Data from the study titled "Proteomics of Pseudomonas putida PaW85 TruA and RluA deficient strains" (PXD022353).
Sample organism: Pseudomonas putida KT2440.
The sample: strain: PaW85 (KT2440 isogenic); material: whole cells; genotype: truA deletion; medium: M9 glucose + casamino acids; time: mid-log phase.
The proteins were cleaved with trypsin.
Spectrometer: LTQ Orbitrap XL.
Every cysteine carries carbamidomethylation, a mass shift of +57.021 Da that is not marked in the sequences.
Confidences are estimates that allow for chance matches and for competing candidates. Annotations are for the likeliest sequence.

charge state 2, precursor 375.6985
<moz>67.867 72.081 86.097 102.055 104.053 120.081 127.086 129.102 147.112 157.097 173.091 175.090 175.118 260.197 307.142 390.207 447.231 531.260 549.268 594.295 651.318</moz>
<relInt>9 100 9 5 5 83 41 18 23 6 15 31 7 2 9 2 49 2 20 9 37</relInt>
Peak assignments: 72.08 is imm V, 120.08 is imm F, 447.23 is y5, 651.32 is y7, 129.10 is a2, 594.30 is y6, 175.12 is y1, 157.10 is b2, 390.21 is y4
Rank 1: VGFGASGR, 99%
Chemical formula: C32H51N11O10 | Matched intensity: 65% | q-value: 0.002 | Species: Pseudomonas putida | Measured neutral mass: 749.382 Da